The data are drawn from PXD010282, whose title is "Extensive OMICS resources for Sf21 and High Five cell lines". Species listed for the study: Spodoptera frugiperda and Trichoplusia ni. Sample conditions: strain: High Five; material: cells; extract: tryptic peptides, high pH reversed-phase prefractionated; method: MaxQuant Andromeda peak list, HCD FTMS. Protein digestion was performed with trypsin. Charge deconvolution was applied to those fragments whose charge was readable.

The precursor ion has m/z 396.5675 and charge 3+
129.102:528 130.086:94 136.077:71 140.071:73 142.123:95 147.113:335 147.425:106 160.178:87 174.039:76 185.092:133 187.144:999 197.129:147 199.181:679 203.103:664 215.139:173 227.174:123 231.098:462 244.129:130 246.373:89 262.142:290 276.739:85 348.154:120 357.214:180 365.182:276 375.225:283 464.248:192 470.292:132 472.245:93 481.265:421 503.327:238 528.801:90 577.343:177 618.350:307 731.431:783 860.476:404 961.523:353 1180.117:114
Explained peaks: 147.113: y1 +K | 262.142: y2 +D | 375.225: y3 +I | 503.327: y4 +K | 618.350: y5 +D | 731.431: y6 +L | 860.476: y7 +E | 961.523: y8 +T | 481.265: y8^2 | 227.174: b2 +LL | 129.102: y1-H2O | 130.086: y1-NH3 | 244.129: y2-H2O | 357.214: y3-H2O | 528.801: y9-H2O^2 | 199.181: a2 | 187.144: int. LT-CO | 197.129: int. LT-H2O | 203.103: int. TE-CO | 215.139: int. LT | 231.098: int. TE | 472.245: int. DKID
Top hit: LLTELDKIDK
ID confidence: confident, 99%
Mods: none
Molecular formula: C53H94N12O18
Share of listed intensity explained: 81%
Bond coverage: 8 of 9
Protein match: Maestro heat-like repeat-containing protein family member 1 (LOC113506907, A0A7E5WZ73)
Residues: 1430-1439
Organism: Trichoplusia ni
Measured neutral mass: 1186.681 Da
Order not shown by the fragments: none